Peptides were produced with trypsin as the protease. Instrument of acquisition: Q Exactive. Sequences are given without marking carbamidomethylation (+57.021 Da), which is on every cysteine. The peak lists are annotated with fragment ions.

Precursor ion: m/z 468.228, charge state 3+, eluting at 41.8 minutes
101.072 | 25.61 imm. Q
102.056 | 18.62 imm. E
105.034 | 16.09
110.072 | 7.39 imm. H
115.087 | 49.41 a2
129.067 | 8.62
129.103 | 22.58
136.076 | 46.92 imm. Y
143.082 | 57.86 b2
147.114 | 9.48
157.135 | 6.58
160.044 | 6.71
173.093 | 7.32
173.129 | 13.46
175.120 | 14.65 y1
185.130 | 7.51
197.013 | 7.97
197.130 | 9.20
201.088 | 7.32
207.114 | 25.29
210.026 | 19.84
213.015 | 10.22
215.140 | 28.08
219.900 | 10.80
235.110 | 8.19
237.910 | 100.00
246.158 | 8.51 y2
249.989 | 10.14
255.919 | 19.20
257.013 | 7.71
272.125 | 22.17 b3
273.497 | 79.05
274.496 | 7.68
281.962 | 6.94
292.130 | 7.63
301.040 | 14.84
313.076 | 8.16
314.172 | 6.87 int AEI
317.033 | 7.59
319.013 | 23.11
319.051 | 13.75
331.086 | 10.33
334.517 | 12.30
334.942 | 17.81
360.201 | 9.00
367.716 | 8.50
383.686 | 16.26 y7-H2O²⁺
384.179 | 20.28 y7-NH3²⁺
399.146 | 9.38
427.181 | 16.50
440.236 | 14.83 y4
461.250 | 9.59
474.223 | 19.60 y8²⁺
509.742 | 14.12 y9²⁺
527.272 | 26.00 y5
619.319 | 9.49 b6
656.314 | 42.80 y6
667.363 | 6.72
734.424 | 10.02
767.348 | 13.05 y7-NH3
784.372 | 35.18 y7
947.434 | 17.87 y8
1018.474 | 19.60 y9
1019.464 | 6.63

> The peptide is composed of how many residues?
A total of 13 residues.

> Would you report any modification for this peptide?
No.

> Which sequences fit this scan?
AAEIAYQESGHAR, 99%

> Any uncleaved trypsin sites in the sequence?
There are none.

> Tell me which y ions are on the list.
y1, y2, y4, y5, y6, y7, y8 and y9.

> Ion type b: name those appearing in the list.
b2, b3 and b6.